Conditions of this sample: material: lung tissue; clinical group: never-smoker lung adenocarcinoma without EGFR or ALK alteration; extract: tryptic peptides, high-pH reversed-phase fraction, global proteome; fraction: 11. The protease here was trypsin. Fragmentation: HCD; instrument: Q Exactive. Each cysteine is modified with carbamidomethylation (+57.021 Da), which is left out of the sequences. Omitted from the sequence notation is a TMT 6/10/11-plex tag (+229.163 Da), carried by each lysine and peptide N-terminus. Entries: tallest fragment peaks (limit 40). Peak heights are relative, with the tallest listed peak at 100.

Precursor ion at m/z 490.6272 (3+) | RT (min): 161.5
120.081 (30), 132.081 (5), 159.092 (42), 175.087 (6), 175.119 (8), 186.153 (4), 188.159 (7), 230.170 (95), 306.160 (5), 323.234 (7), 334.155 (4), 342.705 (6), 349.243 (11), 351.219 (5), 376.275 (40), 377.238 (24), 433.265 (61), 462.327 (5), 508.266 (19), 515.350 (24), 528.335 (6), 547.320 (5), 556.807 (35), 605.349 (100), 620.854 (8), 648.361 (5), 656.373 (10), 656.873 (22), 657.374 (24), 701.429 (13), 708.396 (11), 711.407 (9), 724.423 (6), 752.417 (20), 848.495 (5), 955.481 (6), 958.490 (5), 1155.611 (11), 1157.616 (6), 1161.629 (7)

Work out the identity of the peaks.
y1	376.275
y4²⁺	433.265
y6²⁺	547.320
b1	377.238
b3	605.349
b4	752.417
y2-NH3	515.350
y3-NH3	701.429
y3-NH3²⁺	351.219
y4-NH3	848.495
a1	349.243
a2	462.327
a4	724.423
int FW-CO	306.160
int FW	334.155
F immonium	120.081
W immonium	159.092
cleaved tag	230.170

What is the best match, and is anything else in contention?
FLDFWRK (confidence 95%)

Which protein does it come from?
Nuclear protein localization protein 4 homolog (NPLOC4, Q8TAT6), residues 237 to 243.